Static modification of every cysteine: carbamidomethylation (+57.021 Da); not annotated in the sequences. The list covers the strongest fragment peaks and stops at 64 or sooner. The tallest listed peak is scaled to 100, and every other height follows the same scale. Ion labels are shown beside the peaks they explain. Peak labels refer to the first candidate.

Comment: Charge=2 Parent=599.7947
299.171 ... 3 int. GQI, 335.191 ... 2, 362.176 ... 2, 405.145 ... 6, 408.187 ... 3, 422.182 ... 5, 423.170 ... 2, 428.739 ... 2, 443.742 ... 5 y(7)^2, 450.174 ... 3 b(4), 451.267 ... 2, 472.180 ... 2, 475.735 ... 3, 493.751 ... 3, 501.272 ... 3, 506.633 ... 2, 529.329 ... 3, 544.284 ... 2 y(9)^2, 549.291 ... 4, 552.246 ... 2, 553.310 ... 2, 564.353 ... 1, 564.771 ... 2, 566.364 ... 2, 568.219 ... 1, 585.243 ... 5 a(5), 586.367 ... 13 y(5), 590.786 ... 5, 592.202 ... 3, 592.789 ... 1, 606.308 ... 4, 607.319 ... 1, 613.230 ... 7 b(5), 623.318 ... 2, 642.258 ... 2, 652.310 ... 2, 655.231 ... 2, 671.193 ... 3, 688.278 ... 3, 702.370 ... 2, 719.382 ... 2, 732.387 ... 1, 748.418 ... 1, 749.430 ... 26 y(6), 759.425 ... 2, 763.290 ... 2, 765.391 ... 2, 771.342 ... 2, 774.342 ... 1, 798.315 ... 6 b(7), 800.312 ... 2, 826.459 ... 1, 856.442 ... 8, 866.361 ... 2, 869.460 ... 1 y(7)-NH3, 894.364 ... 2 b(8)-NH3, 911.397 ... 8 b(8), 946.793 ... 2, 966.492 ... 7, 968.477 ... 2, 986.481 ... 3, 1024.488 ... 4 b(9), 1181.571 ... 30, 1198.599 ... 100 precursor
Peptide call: [Gln->pyro-Glu]-QSNHYGQIIR
Probability: 99%
Other possibilities: n/a
PTMs: cyclisation to pyroglutamate on the N-terminus | Theoretical neutral mass: 1197.5891 Da | Precursor error: -11.9 ppm | Bonds covered: 7 of 9 | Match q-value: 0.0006 | Stretches of unproven order: S2-N3, G6-Q7

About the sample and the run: The peptides come from proteins digested with trypsin. Measurements were performed with timsTOF Pro as the instrument.